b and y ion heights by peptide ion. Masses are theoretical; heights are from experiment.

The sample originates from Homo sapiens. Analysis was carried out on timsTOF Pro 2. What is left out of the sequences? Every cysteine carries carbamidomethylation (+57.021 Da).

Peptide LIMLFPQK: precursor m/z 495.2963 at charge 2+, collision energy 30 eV
358.216 79 = b3
372.224 67 = y3
519.293 75 = y4
632.377 100 = y5
763.417 95 = y6
876.501 59 = y7

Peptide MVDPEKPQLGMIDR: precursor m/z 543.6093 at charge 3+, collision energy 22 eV
290.146 43 = y2
346.143 45 = b3
519.768 44 = b9++
529.295 43 = y9++
534.270 43 = y4
591.292 19 = y5
642.342 79 = y11++
699.856 100 = y12++
749.390 36 = y13++
797.386 31 = b7
929.487 22 = y8

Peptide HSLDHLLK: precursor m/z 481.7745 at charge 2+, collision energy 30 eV
225.098 13 = b2
260.197 22 = y2
338.182 17 = b3
373.281 41 = y3
453.209 24 = b4
510.340 9 = y4
590.268 100 = b5
625.367 12 = y5
703.352 19 = b6
738.451 1 = y6
816.436 14 = b7
825.483 18 = y7

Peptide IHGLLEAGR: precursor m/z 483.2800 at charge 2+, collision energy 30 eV
303.178 54 = y3
308.172 23 = b3
432.220 24 = y4
545.304 29 = y5
658.388 33 = y6
715.410 100 = y7
852.469 19 = y8

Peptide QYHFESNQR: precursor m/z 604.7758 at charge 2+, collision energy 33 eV
429.188 42 = b3
504.252 39 = y4
633.295 49 = y5
780.363 100 = y6
917.422 39 = y7
1080.486 38 = y8

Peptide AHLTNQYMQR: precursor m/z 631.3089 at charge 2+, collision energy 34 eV
209.103 35 = b2
322.187 40 = b3
423.235 20 = b4
597.281 42 = y4
665.337 17 = b6
725.340 35 = y5
828.400 30 = b7
839.383 56 = y6
940.431 100 = y7
959.440 22 = b8
1053.515 67 = y8
1087.499 29 = b9
1190.573 13 = y9

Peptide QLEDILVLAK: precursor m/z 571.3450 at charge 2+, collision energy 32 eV
242.150 41 = b2
331.234 100 = y3
430.302 29 = y4
486.219 19 = b4
543.386 57 = y5
599.304 27 = b5
656.471 7 = y6
712.388 30 = b6
771.497 44 = y7
811.456 27 = b7
900.540 55 = y8
1013.624 23 = y9

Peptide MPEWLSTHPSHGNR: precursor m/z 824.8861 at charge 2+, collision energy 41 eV
358.143 86 = b3
483.242 100 = y4
657.307 8 = b5
667.327 77 = y6
804.386 69 = y7
905.434 81 = y8
992.466 20 = y9
1105.550 49 = y10

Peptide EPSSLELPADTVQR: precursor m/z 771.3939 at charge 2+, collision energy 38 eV
303.178 2 = y2
314.135 30 = b3
402.246 27 = y3
503.294 12 = y4
514.251 22 = b5
618.321 49 = y5
643.293 10 = b6
689.358 23 = y6
756.377 15 = b7
786.410 100 = y7
899.495 31 = y8
1028.537 23 = y9
1141.621 12 = y10
1315.685 18 = y12